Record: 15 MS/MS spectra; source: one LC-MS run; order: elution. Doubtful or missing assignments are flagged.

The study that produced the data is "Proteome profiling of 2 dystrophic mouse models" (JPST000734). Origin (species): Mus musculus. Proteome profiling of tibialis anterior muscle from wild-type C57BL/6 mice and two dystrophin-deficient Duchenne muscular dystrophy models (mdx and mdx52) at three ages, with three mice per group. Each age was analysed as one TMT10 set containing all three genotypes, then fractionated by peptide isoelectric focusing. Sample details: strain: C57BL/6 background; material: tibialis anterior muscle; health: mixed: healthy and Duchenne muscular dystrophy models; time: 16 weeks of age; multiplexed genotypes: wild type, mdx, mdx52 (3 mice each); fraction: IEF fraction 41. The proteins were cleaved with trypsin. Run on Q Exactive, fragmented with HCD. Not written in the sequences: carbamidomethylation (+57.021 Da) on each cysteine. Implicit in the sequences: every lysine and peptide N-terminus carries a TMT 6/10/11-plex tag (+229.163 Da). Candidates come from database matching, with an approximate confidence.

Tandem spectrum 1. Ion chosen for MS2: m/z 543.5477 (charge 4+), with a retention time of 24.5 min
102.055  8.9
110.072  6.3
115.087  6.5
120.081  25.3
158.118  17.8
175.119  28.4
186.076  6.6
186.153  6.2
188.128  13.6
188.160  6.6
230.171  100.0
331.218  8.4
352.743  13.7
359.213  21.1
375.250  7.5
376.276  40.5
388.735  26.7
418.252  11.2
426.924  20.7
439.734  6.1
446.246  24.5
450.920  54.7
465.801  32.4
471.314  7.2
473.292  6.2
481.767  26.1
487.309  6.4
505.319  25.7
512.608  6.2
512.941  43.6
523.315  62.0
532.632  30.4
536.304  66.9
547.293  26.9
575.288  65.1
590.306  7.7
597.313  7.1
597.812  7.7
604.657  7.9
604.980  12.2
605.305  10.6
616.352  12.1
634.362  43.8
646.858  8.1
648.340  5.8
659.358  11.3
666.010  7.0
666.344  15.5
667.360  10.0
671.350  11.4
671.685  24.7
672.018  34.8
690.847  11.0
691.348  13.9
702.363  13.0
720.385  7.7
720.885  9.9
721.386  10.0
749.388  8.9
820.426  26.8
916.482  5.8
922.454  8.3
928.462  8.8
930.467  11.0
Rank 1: ESEFRKDADEEK via the M+1 peak (confidence 0.99)
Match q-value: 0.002
Annotated peaks:
m/z 230.171: intact tag
m/z 575.288: b3
m/z 450.920: b7 3+
m/z 634.362: y3
m/z 512.941: b9 3+
m/z 376.276: y1
m/z 532.632: y9 3+
m/z 547.293: a3
m/z 820.426: y5
m/z 505.319: y2
m/z 120.081: imm(F)
m/z 446.246: b2
m/z 359.213: b1
m/z 616.352: y3-H2O
m/z 659.358: int. KDAD
m/z 418.252: a2
m/z 667.360: b7-NH3 2+
m/z 749.388: y4
m/z 102.055: imm(E)
m/z 331.218: a1
m/z 646.858: y7 2+
m/z 604.657: y11 3+
m/z 487.309: y2-H2O
m/z 473.292: int. KD
m/z 439.734: b5 2+

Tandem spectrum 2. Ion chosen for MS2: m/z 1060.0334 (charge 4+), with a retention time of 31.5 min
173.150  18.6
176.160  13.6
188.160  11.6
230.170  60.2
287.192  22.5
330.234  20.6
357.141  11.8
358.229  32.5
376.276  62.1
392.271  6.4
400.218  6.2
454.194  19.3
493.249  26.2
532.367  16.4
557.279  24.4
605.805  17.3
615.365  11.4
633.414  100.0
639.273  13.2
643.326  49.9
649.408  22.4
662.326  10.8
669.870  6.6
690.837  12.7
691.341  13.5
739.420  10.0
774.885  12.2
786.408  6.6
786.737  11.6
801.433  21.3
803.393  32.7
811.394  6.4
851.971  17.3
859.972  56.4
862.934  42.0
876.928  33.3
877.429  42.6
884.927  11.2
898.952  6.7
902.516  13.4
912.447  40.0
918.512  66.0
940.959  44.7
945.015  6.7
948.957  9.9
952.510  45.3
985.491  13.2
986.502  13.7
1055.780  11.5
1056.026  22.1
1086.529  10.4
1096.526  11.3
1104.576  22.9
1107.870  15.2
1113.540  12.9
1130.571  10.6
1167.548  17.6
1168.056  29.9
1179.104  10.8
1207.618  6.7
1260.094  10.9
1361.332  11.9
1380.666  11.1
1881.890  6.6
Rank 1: GAP(ox)GDRGEAGPP(ox)GPAGFAGP(ox)P(ox)GADGQP(ox)GAKGEP(ox)GDTGVK (confidence 0.70)
Annotated peaks:
m/z 633.414: y4
m/z 918.512: y7
m/z 376.276: y1
m/z 230.170: intact tag
m/z 643.326: b5
m/z 940.959: b19 2+
m/z 877.429: b17 2+ isotope
m/z 912.447: b18 2+
m/z 876.928: b17 2+
m/z 803.393: b16 2+
m/z 358.229: b2
m/z 493.249: b8 2+
m/z 557.279: b10 2+
m/z 1104.576: y9
m/z 287.192: b1
m/z 1056.026: prec-NH3 4+ isotope
m/z 330.234: a2
m/z 605.805: b11 2+
m/z 851.971: y13 2+
m/z 532.367: y3
m/z 986.502: b8 isotope
m/z 691.341: b13 2+ isotope
m/z 985.491: b8
m/z 1113.540: b10
m/z 690.837: b13 2+
m/z 774.885: b15 2+
m/z 357.141: int. AP(ox)GD
m/z 786.737: y20 3+ isotope
m/z 1055.780: prec-NH3 4+
m/z 615.365: int. AKGE
m/z 1096.526: b10-NH3
m/z 1380.666: b13
m/z 662.326: b12 2+
m/z 1179.104: y20 2+
m/z 1207.618: y21 2+
m/z 1881.890: b37 2+
m/z 786.408: y20 3+
m/z 400.218: b6 2+

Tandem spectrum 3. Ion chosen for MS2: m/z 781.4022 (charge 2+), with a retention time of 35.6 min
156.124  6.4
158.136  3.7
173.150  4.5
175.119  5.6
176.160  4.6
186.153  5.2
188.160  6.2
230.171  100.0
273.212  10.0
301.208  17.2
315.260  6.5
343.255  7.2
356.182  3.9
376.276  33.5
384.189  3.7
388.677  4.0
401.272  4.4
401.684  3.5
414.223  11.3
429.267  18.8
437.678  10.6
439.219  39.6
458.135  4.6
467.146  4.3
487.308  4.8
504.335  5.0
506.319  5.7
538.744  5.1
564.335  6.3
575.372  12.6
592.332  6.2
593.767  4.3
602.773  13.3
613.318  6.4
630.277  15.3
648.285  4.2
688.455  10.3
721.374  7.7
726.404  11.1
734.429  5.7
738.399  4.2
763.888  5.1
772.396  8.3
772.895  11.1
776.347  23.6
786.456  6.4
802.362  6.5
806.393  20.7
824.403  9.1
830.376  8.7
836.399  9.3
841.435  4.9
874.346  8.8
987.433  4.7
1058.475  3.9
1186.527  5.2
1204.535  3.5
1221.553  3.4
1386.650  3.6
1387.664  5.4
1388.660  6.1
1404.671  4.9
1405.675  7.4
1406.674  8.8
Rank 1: AQYEDIAQK with a calcium ion in place of two protons (+37.947 Da) (unlocalised) (confidence 0.90)
Annotated peaks:
m/z 230.171: intact tag
m/z 376.276: y1
m/z 429.267: b2
m/z 301.208: b1
m/z 575.372: y3
m/z 772.895: prec-NH3 2+
m/z 688.455: y4
m/z 273.212: a1
m/z 824.403: y5-NH3
m/z 874.346: b5
m/z 772.396: prec-H2O 2+
m/z 721.374: b4
m/z 564.335: a3
m/z 592.332: b3
m/z 1186.527: b8
m/z 504.335: y2
m/z 841.435: y5
m/z 487.308: y2-NH3
m/z 987.433: b6
m/z 401.272: a2
m/z 467.146: int. ED(ca)IA
m/z 1058.475: b7

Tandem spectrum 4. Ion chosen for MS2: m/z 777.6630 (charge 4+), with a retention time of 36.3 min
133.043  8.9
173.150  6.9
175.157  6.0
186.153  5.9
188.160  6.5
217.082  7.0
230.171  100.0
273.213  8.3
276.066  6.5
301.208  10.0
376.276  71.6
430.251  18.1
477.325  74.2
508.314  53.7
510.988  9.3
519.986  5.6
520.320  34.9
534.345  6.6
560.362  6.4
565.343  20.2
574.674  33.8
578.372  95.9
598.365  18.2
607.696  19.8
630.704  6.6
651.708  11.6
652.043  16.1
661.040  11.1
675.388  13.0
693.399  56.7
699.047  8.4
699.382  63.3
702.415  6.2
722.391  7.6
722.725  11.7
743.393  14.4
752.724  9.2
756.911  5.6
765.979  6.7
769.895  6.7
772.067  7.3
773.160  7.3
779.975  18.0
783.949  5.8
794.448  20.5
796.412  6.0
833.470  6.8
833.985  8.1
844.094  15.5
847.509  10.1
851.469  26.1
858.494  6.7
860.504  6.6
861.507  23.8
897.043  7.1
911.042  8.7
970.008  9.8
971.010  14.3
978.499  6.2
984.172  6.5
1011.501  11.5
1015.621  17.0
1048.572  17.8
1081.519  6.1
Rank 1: AELKDKGEYVCDCGTDTTK via the M+1 peak (confidence 0.99)
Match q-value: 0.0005
Annotated peaks:
m/z 230.171: intact tag
m/z 578.372: y3
m/z 477.325: y2
m/z 376.276: y1
m/z 699.382: b12 3+
m/z 693.399: y4
m/z 508.314: b5 2+
m/z 520.320: b8 3+
m/z 574.674: b9 3+
m/z 851.469: y6
m/z 861.507: b9 2+
m/z 794.448: y5
m/z 607.696: b10 3+
m/z 430.251: b2
m/z 779.975: b8 2+
m/z 1048.572: b12 2+
m/z 1015.621: b5
m/z 675.388: y4-H2O
m/z 1011.501: y7
m/z 661.040: b11 3+
m/z 301.208: b1
m/z 752.724: b13 3+
m/z 133.043: imm(C(cam))
m/z 911.042: b10 2+
m/z 273.213: a1
m/z 773.160: prec-NH3 4+
m/z 217.082: int. TD
m/z 276.066: int. CD
m/z 560.362: y3-H2O

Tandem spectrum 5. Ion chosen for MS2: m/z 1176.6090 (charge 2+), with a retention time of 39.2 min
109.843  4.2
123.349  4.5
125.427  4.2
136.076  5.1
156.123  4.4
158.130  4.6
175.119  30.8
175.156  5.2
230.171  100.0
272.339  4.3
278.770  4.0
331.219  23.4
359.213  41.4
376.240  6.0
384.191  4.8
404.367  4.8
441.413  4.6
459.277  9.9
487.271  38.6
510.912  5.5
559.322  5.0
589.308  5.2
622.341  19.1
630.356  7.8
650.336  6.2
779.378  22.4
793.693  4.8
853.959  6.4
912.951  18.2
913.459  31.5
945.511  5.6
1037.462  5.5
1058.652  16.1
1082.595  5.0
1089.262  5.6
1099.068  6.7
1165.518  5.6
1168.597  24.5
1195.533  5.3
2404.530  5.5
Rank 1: EQYEEEQEAKAE(me)LQR (confidence 0.85)
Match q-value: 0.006
Annotated peaks:
m/z 230.171: intact tag
m/z 359.213: b1
m/z 487.271: b2
m/z 175.119: y1
m/z 331.219: a1
m/z 779.378: b4
m/z 622.341: a3
m/z 1058.652: y7
m/z 459.277: a2
m/z 630.356: y5
m/z 650.336: b3
m/z 1165.518: b7
m/z 1037.462: b6
m/z 136.076: imm(Y)
m/z 559.322: y4

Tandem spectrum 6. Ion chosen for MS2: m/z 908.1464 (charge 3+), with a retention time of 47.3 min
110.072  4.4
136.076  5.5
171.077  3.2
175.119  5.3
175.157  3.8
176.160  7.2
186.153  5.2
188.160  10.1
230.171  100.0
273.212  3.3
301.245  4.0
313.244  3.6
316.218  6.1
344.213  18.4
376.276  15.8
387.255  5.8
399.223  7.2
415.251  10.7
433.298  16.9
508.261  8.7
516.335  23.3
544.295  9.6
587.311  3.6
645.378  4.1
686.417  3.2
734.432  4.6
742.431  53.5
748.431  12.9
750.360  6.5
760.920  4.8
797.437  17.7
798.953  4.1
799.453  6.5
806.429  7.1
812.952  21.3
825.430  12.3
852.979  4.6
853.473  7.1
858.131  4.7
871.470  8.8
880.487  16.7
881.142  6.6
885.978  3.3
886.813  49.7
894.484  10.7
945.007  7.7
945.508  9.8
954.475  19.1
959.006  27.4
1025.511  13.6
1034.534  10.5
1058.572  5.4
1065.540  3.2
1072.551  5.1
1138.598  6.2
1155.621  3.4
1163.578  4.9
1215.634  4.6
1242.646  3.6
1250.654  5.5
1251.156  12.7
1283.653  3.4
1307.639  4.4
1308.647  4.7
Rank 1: NAEN(-nh3)AIEALKEYEPEM(ox)GK (confidence 0.65); or NAEN(-nh3)AIEALKEYEP(ox)EMGK (confidence 0.05)
The doubt is over which residue is modified.
Annotated peaks, taking the likeliest candidate:
m/z 230.171: intact tag
m/z 742.431: y5-CH4SO
m/z 886.813: prec-CH4SO 3+
m/z 959.006: b13 2+
m/z 516.335: y3-CH4SO
m/z 812.952: b11 2+
m/z 954.475: b7
m/z 344.213: b1
m/z 797.437: a6
m/z 433.298: y2
m/z 376.276: y1
m/z 1025.511: b8
m/z 748.431: b10 2+
m/z 825.430: b6
m/z 894.484: b12 2+
m/z 415.251: b2
m/z 1034.534: y7-CH4SO
m/z 544.295: b3
m/z 871.470: y6-CH4SO
m/z 806.429: y5
m/z 1138.598: b9
m/z 316.218: a1
m/z 387.255: a2
m/z 136.076: imm(Y)
m/z 1163.578: y8-CH4SO
m/z 645.378: y4-CH4SO
m/z 885.978: b12-NH3 2+

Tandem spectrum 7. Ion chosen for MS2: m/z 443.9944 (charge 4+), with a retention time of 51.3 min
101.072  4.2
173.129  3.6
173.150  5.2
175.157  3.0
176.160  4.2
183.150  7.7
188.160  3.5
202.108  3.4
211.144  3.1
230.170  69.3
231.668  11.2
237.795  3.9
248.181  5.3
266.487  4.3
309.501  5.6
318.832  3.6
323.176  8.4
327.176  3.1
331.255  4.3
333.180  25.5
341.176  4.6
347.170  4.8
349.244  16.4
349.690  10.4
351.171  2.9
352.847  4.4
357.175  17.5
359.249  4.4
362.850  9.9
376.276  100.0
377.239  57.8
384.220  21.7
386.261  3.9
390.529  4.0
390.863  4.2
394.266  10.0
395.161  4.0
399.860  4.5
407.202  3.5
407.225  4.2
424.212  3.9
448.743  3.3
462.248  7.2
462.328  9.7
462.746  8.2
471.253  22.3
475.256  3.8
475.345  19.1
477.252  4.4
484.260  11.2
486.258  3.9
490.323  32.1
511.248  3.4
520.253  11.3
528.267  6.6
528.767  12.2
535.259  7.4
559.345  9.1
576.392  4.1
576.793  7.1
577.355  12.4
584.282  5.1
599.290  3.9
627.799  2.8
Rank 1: FISPLEDQTVK with a calcium ion in place of two protons (+37.947 Da); the site is not settled (confidence 0.90)
Annotated peaks:
m/z 376.276: y1
m/z 230.170: intact tag
m/z 377.239: b1
m/z 490.323: b2
m/z 475.345: y2
m/z 349.244: a1
m/z 577.355: b3
m/z 462.328: a2
m/z 559.345: b3-H2O
m/z 359.249: y1-NH3
m/z 101.072: imm(Q)
m/z 576.392: y3

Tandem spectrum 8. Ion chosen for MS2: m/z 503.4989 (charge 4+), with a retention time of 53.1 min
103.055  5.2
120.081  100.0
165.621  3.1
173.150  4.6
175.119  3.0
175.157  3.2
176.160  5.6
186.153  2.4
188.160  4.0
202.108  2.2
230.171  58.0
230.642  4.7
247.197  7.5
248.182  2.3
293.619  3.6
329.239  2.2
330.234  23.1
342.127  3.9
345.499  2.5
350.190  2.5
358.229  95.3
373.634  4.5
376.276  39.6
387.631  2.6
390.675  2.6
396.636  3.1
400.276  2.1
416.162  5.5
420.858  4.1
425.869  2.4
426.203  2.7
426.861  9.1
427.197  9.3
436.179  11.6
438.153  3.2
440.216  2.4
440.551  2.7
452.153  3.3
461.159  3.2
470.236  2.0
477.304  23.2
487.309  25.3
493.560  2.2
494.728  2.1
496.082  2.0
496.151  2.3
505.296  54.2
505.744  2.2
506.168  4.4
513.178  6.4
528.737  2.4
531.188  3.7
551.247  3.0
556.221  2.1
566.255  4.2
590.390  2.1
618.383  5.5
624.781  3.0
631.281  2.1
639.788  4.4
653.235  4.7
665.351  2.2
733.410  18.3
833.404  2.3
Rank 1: QFLDFGSVNACEK, carrying a calcium ion in place of two protons (+37.947 Da) at an undetermined site (confidence 0.90)
Annotated peaks:
m/z 120.081: imm(F)
m/z 358.229: b1
m/z 230.171: intact tag
m/z 505.296: b2
m/z 376.276: y1
m/z 477.304: a2
m/z 330.234: a1
m/z 733.410: b4
m/z 436.179: y5-NH3 2+
m/z 618.383: b3
m/z 639.788: y9 2+
m/z 566.255: y8 2+
m/z 528.737: y7-H2O 2+
m/z 590.390: a3
m/z 631.281: y9-NH3 2+

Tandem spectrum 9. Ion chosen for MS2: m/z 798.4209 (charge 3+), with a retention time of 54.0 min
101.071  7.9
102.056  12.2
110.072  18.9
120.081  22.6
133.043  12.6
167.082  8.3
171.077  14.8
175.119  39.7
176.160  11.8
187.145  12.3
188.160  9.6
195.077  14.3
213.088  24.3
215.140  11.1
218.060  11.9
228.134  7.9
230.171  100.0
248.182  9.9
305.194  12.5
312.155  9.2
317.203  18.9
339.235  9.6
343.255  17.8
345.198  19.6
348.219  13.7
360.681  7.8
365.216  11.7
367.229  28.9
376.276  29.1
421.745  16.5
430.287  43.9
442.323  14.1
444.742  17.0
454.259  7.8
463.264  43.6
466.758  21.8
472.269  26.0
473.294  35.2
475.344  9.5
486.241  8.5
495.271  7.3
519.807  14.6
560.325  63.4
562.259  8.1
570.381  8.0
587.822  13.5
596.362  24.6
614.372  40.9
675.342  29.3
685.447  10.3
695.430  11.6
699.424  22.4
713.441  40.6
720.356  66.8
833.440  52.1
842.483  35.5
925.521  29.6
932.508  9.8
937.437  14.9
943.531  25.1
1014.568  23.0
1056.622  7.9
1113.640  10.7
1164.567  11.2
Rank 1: SLPSVETLGCTSVICSD(-h2o)K (confidence 0.90)
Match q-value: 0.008
Annotated peaks:
m/z 230.171: intact tag
m/z 720.356: y4
m/z 560.325: y3
m/z 833.440: y5
m/z 430.287: b2
m/z 614.372: b4
m/z 713.441: b5
m/z 842.483: b6
m/z 473.294: y2
m/z 925.521: b7-H2O
m/z 376.276: y1
m/z 943.531: b7
m/z 596.362: b4-H2O
m/z 466.758: y6 2+
m/z 317.203: b1
m/z 133.043: imm(C(cam))
m/z 187.145: int. TL-CO
m/z 102.056: imm(E)
m/z 218.060: int. GC
m/z 695.430: b5-H2O
m/z 215.140: int. TL
m/z 1113.640: b9
m/z 685.447: a5
m/z 932.508: y6
m/z 1056.622: b8
m/z 360.681: y4 2+

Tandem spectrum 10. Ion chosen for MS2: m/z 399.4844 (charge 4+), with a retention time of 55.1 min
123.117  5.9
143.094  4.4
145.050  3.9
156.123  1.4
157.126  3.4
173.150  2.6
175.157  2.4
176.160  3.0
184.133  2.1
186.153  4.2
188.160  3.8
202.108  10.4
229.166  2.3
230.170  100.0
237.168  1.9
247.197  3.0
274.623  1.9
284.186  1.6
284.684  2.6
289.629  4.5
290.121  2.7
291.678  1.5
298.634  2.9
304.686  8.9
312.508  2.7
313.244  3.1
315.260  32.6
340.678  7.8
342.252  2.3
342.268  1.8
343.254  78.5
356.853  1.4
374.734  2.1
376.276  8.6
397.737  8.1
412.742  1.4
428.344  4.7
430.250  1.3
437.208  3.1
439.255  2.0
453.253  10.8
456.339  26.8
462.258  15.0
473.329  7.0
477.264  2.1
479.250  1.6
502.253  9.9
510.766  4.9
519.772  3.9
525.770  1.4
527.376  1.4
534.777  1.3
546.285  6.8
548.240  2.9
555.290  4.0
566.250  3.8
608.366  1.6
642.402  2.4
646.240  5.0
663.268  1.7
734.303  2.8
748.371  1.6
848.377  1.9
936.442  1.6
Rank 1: LLADELISPK + a calcium ion in place of two protons (+37.947 Da) (site open) (confidence 0.90)
Annotated peaks:
m/z 230.170: intact tag
m/z 343.254: b1
m/z 315.260: a1
m/z 456.339: b2
m/z 376.276: y1
m/z 473.329: y2
m/z 428.344: a2
m/z 642.402: b4
m/z 477.264: y6 2+
m/z 237.168: y2 2+
m/z 527.376: b3
m/z 525.770: y7-H2O 2+
m/z 534.777: y7 2+

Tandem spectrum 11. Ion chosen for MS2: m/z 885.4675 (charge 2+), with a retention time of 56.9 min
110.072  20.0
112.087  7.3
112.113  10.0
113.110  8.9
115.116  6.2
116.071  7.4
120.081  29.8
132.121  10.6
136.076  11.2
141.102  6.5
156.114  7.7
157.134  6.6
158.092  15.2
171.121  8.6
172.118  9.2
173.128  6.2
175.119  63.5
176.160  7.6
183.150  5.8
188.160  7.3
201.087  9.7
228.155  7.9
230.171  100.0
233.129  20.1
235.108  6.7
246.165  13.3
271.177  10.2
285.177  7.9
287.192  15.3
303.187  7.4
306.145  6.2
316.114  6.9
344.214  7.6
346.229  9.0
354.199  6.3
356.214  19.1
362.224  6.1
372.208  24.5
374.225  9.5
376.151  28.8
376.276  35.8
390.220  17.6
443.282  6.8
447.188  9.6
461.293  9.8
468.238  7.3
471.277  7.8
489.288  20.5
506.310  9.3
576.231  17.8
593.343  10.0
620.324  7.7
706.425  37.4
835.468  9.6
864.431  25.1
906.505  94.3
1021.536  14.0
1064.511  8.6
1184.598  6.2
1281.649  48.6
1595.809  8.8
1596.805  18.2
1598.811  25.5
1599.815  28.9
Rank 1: unassigned

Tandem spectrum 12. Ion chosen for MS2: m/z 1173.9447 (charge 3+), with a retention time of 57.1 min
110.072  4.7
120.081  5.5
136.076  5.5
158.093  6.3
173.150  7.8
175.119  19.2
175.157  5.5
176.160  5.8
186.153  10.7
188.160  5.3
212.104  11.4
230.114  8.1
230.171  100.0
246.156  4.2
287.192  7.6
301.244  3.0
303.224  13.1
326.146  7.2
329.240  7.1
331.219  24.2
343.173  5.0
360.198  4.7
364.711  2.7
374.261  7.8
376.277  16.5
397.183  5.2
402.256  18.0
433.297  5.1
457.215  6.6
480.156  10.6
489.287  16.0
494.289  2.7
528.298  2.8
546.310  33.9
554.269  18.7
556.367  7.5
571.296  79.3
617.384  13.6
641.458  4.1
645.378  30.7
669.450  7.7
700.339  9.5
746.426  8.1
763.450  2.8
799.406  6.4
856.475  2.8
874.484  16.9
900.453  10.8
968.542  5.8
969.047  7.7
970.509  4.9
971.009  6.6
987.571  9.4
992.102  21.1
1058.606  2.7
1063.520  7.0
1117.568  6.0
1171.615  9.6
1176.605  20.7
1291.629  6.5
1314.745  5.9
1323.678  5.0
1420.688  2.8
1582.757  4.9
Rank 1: TASGVTQLADIYEKYQDLYTVEPNNAR via the M+2 peak (confidence 0.95)
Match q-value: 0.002
Annotated peaks:
m/z 230.171: intact tag
m/z 571.296: y5
m/z 546.310: b4
m/z 645.378: b5
m/z 331.219: b1
m/z 1176.605: y10
m/z 175.119: y1
m/z 554.269: y5-NH3
m/z 402.256: b2
m/z 874.484: b7
m/z 489.287: b3
m/z 617.384: a5
m/z 303.224: a1
m/z 212.104: int. PN
m/z 900.453: y8
m/z 1171.615: b17 2+
m/z 700.339: y6
m/z 987.571: b8
m/z 230.114: int. TQ
m/z 746.426: b6
m/z 374.261: a2
m/z 969.047: b14 2+ isotope
m/z 326.146: int. PNN
m/z 1063.520: y9
m/z 457.215: y4-NH3
m/z 971.009: y14 2+ isotope
m/z 1291.629: y11
m/z 799.406: y7
m/z 158.093: y1-NH3
m/z 968.542: b14 2+
m/z 136.076: imm(Y)
m/z 397.183: int. PNNA
m/z 343.173: y3-NH3
m/z 970.509: y14 2+
m/z 1582.757: y13
m/z 360.198: y3
m/z 246.156: y2
m/z 856.475: b7-H2O
m/z 528.298: b4-H2O
m/z 1058.606: b9

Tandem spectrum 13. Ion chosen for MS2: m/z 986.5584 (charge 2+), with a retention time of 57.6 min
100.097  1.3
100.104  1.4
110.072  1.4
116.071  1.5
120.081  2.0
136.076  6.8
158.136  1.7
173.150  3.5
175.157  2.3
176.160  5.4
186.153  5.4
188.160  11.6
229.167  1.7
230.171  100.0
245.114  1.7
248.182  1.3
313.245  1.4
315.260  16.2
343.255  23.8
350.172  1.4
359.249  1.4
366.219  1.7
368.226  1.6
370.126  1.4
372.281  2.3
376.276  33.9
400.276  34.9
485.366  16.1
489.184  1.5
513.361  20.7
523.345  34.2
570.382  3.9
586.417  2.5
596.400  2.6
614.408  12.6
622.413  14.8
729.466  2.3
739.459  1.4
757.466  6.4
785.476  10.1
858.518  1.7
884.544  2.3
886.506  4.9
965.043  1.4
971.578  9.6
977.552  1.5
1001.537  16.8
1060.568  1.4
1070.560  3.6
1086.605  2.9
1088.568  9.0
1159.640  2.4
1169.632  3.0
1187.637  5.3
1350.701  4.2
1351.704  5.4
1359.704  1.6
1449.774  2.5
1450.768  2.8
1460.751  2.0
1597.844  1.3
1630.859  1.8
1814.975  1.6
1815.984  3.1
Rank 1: LGLTE(me)EDSVYVFK (confidence 0.90)
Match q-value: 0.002
Annotated peaks:
m/z 230.171: intact tag
m/z 400.276: b2
m/z 523.345: y2
m/z 376.276: y1
m/z 343.255: b1
m/z 513.361: b3
m/z 1001.537: b7
m/z 315.260: a1
m/z 485.366: a3
m/z 622.413: y3
m/z 614.408: b4
m/z 785.476: y4
m/z 971.578: y6
m/z 1088.568: b8
m/z 136.076: imm(Y)
m/z 757.466: b5
m/z 1351.704: b10 isotope
m/z 1187.637: b9
m/z 886.506: b6
m/z 1350.701: b10
m/z 1070.560: b8-H2O
m/z 1169.632: b9-H2O
m/z 1086.605: y7
m/z 1450.768: b11 isotope
m/z 596.400: b4-H2O
m/z 586.417: a4
m/z 1449.774: b11
m/z 1159.640: a9
m/z 729.466: a5
m/z 884.544: y5
m/z 372.281: a2
m/z 120.081: imm(F)
m/z 245.114: int. TE(me)
m/z 858.518: a6
m/z 977.552: prec-H2O 2+
m/z 489.184: int. TE(me)ED
m/z 1060.568: a8
m/z 350.172: int. SVY
m/z 739.459: b5-H2O
m/z 359.249: y1-NH3

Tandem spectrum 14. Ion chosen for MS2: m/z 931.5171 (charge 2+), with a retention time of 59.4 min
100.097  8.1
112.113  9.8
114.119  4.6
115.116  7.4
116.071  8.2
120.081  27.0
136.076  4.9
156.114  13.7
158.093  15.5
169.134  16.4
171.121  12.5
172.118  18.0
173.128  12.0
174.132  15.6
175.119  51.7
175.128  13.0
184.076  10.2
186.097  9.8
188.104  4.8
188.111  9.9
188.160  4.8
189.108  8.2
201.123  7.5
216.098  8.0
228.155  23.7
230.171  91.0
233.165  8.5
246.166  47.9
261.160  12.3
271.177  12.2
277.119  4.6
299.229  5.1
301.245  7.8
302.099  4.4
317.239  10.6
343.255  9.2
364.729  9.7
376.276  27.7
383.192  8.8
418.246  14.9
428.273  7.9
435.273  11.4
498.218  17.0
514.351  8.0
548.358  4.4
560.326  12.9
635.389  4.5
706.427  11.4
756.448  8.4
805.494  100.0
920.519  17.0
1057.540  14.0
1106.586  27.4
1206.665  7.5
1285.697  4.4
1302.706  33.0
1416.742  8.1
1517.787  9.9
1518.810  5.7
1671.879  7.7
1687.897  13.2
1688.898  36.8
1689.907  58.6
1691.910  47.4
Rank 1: no peptide assigned

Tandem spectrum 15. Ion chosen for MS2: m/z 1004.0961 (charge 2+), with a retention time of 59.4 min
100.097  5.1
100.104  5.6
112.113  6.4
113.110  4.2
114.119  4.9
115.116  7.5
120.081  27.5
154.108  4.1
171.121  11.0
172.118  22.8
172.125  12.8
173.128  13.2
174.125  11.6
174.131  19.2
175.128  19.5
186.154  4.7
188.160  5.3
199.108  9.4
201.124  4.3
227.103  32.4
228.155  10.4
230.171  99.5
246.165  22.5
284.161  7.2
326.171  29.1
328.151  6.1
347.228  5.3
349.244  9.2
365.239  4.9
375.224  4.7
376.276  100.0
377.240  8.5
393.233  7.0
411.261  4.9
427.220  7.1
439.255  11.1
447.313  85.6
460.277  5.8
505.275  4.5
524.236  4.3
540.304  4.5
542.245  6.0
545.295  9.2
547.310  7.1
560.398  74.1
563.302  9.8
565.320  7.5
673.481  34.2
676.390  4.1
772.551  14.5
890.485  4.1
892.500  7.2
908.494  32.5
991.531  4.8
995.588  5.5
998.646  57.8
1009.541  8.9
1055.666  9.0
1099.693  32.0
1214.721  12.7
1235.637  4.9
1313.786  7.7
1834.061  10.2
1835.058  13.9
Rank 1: no peptide assigned